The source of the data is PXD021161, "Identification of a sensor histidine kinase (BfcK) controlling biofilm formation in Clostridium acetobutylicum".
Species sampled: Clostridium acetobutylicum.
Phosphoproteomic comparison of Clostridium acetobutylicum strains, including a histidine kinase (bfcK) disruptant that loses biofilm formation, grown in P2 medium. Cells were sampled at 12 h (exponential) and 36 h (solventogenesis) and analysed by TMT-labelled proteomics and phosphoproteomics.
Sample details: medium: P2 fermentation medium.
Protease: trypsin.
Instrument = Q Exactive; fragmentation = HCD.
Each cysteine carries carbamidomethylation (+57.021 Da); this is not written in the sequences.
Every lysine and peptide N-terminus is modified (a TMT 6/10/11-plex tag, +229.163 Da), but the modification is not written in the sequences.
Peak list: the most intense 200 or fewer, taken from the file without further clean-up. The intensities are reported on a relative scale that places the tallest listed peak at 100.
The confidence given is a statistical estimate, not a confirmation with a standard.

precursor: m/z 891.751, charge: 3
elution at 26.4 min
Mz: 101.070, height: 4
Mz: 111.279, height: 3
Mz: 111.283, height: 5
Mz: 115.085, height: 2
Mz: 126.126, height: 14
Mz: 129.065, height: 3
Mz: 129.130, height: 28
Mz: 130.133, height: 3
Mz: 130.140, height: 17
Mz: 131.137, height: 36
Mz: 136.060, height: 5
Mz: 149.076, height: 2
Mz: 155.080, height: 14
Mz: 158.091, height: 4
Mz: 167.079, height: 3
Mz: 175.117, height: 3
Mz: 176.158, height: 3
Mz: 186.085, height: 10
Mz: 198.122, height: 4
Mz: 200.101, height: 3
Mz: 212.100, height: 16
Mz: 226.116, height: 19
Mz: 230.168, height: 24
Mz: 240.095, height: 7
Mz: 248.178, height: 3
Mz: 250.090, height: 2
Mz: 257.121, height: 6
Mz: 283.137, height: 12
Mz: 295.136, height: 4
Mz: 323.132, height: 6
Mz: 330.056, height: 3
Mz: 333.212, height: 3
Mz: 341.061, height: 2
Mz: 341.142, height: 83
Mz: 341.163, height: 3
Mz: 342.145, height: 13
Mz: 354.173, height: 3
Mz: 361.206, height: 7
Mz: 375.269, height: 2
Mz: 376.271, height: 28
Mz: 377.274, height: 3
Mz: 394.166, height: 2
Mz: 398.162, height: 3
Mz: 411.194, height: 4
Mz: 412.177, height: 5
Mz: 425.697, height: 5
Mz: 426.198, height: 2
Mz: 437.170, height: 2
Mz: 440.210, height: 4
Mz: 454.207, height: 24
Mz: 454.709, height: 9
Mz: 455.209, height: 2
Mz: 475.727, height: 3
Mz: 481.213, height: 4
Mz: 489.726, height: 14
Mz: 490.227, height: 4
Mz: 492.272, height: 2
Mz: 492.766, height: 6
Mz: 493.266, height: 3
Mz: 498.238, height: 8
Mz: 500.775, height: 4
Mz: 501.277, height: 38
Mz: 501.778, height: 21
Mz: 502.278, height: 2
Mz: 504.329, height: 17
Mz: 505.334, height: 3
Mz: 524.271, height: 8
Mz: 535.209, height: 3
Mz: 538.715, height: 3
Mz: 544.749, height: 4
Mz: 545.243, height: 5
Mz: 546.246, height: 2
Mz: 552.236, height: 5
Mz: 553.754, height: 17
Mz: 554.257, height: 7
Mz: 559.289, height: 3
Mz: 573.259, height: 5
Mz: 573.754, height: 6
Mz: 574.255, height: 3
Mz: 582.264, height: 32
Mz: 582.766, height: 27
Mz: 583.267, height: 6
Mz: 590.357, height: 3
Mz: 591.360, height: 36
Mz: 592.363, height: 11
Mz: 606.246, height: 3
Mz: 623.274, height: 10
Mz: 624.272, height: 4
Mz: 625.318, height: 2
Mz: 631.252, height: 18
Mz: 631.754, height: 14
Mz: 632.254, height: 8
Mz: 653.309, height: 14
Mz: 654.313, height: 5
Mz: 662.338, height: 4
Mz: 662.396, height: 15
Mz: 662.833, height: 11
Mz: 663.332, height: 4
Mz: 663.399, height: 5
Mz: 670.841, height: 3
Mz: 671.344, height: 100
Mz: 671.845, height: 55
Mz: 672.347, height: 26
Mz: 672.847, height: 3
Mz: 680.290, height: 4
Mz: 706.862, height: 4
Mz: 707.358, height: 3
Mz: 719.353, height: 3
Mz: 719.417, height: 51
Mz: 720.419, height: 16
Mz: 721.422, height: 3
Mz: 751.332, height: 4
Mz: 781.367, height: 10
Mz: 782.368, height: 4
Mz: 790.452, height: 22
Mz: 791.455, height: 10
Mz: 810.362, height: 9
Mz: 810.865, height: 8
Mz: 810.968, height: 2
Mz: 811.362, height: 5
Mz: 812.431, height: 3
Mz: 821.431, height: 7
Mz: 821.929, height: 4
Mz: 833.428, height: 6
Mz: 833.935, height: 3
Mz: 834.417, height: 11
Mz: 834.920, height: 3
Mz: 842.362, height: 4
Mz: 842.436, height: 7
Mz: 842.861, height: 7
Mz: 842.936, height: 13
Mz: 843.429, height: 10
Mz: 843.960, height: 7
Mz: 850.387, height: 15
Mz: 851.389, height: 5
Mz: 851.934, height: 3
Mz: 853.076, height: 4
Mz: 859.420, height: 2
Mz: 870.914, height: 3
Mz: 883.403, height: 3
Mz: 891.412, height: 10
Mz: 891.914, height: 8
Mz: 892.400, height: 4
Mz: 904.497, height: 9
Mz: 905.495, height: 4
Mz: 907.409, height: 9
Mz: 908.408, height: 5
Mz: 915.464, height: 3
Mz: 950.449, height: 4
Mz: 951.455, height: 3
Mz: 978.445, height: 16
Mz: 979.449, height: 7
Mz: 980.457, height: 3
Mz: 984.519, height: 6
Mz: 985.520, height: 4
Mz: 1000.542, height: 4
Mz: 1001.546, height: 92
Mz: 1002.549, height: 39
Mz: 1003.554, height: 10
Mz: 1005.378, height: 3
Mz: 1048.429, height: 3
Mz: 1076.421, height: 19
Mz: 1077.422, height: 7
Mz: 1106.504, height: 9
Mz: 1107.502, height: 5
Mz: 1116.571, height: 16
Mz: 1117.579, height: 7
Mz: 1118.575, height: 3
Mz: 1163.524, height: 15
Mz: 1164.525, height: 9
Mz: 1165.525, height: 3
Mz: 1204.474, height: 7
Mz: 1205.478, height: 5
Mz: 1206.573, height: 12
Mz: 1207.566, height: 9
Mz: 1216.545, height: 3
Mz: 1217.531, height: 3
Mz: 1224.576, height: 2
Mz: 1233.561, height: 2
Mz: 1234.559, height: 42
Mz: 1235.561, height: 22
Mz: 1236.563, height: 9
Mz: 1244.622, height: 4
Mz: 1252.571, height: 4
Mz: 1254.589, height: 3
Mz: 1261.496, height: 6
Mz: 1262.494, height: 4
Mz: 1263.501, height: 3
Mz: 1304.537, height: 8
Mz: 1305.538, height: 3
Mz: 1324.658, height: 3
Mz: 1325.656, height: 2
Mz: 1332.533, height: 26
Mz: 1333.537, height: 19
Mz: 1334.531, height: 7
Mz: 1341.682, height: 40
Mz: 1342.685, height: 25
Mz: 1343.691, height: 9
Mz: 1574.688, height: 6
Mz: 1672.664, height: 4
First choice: MYEQS[Phospho]GAQGAPGADPNAGASQK, probability 99%
PTMs: phosphorylation on S5
Molecular formula: C103[13C]8H176N29[15N]2O41PS
Calculated mass: 2672.2307 Da
Bond coverage: 19 of 21
Source protein: Chaperone protein DnaK (dnaK, P30721)
Order taken from the database: S5-G6, G12-A13
Explained peaks:
- y1, 376.271
- y2, 504.329
- y3, 591.360
- y4, 662.396
- y5, 719.417
- y6, 790.452
- y7, 904.497
- y8, 1001.546
- y8^2, 501.277
- y9, 1116.571
- y11, 1244.622
- y12, 1341.682
- y12^2, 671.344
- y13^2, 706.862
- b1, 361.206
- b2, 524.271
- b3, 653.309
- b4, 781.367
- b6, 1005.378
- b7, 1076.421
- b8, 1204.474
- b9, 1261.496
- b10, 1332.533
- b14, 1672.664
- y8-NH3, 984.519
- y8-H2O^2, 492.272
- y8-NH3^2, 492.766
- y12-NH3, 1324.658
- y12-H2O^2, 662.338
- y12-NH3^2, 662.833
- b5-H3PO4, 850.387
- b6-H3PO4, 907.409
- b7-H3PO4, 978.445
- b8-H3PO4, 1106.504
- b9-H3PO4, 1163.524
- b10-H3PO4, 1234.559
- b14-H3PO4, 1574.688
- a1, 333.212
- a3, 625.318
- a7, 1048.429
- a10, 1304.537
- int. GA, 129.065
- int. PG, 155.080
- int. QG-CO, 158.091
- int. QG, 186.085
- int. AQ, 200.101
- int. PN, 212.100
- int. GAP, 226.116
- int. GAQ, 257.121
- int. PNA, 283.137
- int. PGAD, 341.142
- int. QGAP, 354.173
- int. ADPN, 398.162
- int. PNAGA, 411.194
- int. PGADPN, 552.236
- imm Q, 101.070
- cleaved tag, 230.168
- reporter, 126.126
- reporter, 129.130
- reporter, 130.133
- reporter, 130.140
- reporter, 131.137
- int. PGAD M+1, 342.145
- y1 M+1, 377.274
- y8-NH3^2 M+1, 493.266
- y8^2 M+1, 501.778
- y8^2 M+2, 502.278
- y2 M+1, 505.334
- y3 M+1, 592.363
- b3 M+1, 654.313
- y12-NH3^2 M+1, 663.332
- y4 M+1, 663.399
- y12^2 M+1, 671.845
- y12^2 M+2, 672.347
- y12^2 M+3, 672.847
- y13^2 M+1, 707.358
- y5 M+1, 720.419
- y5 M+2, 721.422
- b4 M+1, 782.368
- y6 M+1, 791.455
- b5-H3PO4 M+1, 851.389
- y7 M+1, 905.495
- b6-H3PO4 M+1, 908.408
- b7-H3PO4 M+1, 979.449
- b7-H3PO4 M+2, 980.457
- y8-NH3 M+1, 985.520
- y8 M+1, 1002.549
- y8 M+2, 1003.554
- b7 M+1, 1077.422
- b8-H3PO4 M+1, 1107.502
- y9 M+1, 1117.579
- y9 M+2, 1118.575
- b9-H3PO4 M+1, 1164.525
- b9-H3PO4 M+2, 1165.525
- b8 M+1, 1205.478
- b10-H3PO4 M+1, 1235.561
- b10-H3PO4 M+2, 1236.563
- b9 M+1, 1262.494
- b9 M+2, 1263.501
- a10 M+1, 1305.538
- y12-NH3 M+1, 1325.656
- b10 M+1, 1333.537
- b10 M+2, 1334.531
- y12 M+1, 1342.685
- y12 M+2, 1343.691